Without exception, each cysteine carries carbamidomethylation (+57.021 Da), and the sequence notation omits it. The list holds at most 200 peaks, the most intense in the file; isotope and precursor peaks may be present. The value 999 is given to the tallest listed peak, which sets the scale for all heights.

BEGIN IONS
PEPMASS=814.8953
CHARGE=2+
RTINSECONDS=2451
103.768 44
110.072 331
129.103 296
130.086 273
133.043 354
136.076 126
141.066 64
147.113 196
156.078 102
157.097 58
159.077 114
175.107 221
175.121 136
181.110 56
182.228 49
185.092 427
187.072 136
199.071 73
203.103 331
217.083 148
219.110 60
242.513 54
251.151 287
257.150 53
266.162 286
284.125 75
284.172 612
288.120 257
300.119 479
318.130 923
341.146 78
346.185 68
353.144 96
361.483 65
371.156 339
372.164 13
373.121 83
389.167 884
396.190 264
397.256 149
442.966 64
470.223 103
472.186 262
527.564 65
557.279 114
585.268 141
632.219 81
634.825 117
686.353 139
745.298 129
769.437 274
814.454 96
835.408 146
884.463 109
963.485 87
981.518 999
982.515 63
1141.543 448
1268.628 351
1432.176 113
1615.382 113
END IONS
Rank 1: TTDAVCPDAGMILHK
Probability correct: 99%
Alternatives: n/a
Theoretical neutral mass: 1627.7698 Da | Error: +3.8 ppm | Matched intensity: 76% | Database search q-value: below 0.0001 | Precursor neutral mass: 1627.776 Da
Annotation: 147.113 -> y1 +K, 284.172 -> y2 +H, 397.256 -> y3 +L, 769.437 -> y7, 884.463 -> y8 +D, 981.518 -> y9 +P, 1141.543 -> y10 +C, 203.103 -> b2 +TT, 318.130 -> b3 +D, 389.167 -> b4 +A, 129.103 -> y1-18, 130.086 -> y1-17, 266.162 -> y2-18, 185.092 -> b2-18, 300.119 -> b3-18, 371.156 -> b4-18, 470.223 -> b5-18, 175.107 -> a2, 159.077 -> int. DA-28, 187.072 -> int. DA, 199.071 -> int. TD-18, 217.083 -> int. TD, 251.151 -> int. LH, 284.125 -> int. PDA, 288.120 -> int. TDA, 341.146 -> int. PDAG, 472.186 -> int. VCPD, 585.268 -> int. PDAGMI, 110.072 -> imm H, 133.043 -> imm C(cam), 982.515 -> y9 M+1

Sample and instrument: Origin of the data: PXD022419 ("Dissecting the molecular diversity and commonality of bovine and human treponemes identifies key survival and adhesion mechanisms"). Experimental condition: material: cell pellet. Proteolytic enzyme: trypsin. Recorded on Q Exactive.